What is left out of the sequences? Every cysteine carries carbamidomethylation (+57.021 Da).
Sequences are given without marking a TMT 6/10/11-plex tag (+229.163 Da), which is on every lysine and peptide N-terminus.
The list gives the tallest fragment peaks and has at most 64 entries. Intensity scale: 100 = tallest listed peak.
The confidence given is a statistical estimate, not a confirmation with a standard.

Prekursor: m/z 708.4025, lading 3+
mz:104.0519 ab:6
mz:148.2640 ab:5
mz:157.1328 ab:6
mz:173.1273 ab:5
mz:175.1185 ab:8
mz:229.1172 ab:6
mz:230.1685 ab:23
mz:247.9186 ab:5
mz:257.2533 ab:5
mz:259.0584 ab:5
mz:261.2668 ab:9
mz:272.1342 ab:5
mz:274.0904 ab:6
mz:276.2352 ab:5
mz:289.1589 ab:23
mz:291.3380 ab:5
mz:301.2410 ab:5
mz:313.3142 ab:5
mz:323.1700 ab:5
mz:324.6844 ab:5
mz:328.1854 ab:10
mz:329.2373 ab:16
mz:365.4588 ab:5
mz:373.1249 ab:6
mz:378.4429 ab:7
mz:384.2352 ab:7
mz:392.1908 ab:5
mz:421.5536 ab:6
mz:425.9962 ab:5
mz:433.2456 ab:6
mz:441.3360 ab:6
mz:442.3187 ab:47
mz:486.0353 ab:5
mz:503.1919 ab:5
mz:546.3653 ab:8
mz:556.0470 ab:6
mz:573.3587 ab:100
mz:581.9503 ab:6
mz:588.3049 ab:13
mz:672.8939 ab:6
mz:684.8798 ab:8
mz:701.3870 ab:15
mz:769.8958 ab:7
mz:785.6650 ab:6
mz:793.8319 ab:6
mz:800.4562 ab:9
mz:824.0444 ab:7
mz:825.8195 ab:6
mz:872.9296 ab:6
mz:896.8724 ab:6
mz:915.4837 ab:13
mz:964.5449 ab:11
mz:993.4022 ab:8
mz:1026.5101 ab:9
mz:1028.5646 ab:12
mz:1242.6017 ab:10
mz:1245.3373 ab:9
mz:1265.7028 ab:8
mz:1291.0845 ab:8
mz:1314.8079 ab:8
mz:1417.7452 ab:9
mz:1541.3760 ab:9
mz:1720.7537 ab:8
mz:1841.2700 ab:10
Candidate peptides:
1. VLMPPAGSLLDVLALDNR, 99%
Mods: only the fixed ones
Formula: C92[13C]4H164N23[15N]O27S
Calculated monoisotopic mass: 2122.2023 Da
Precursor mass error: -7.8 ppm
Share of listed intensity explained: 52%
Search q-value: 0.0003
Protein match: Transforming growth factor-beta-induced protein (MGAL_10B071309, A0A8B6C1U1)
Residues: 558-575
Observed mass: 2122.186 Da
Fragment ions: 175.12 [y1 +R]; 289.16 [y2 +N]; 588.30 [y5 +ALD]; 701.39 [y6 +L]; 800.46 [y7 +V]; 915.48 [y8 +D]; 1028.56 [y9 +L]; 329.24 [b1 +V]; 442.32 [b2 +L]; 573.36 [b3 +M]; 272.13 [y2-NH3]; 964.54 [b8-H2O]; 301.24 [a1]; 229.12 [LD internal]; 323.17 [PPAG internal]; 328.19 [LDV internal]; 104.05 [immonium M]; 230.17 [cleaved tag]

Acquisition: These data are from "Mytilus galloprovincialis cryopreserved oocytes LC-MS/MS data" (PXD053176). The sample comes from Mytilus galloprovincialis. Sample conditions: material: oocytes; multiplexed conditions: seawater control, DMSO 1.5 M, ethylene glycol 1.5 M, each cryoprotectant with flash freezing or monitored slow freezing; fraction: 7. The sample was digested using trypsin. Note that the instrument was LTQ Orbitrap Elite.